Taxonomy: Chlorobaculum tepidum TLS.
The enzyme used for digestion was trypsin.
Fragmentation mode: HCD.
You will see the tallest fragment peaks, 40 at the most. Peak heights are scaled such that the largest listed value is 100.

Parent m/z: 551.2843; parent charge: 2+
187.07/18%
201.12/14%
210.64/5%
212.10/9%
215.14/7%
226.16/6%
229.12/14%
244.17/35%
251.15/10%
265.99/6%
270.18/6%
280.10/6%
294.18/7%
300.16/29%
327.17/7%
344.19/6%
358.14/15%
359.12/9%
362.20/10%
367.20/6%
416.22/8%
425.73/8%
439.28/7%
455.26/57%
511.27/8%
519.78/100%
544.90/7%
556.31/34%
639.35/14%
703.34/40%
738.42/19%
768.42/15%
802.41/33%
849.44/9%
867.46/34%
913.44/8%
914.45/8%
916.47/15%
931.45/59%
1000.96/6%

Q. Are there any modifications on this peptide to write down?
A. Yes, oxidation on M5.

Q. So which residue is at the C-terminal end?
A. K, lysine.

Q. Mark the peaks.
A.
m/z 201.12: internal-VE-CO
m/z 212.10: internal-PN
m/z 226.16: y2-H2O
m/z 229.12: internal-VE
m/z 244.17: y2
m/z 300.16: b3
m/z 455.26: y4
m/z 556.31: y5
m/z 639.35: y6-CH4SO
m/z 703.34: y6
m/z 738.42: y7-CH4SO
m/z 802.41: y7
m/z 867.46: y8-CH4SO
m/z 913.44: y8-H2O
m/z 914.45: y8-H2O+i
m/z 931.45: y8

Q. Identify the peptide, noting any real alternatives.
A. {"AVEVM[+15.9949]TPNPK": "near certain"}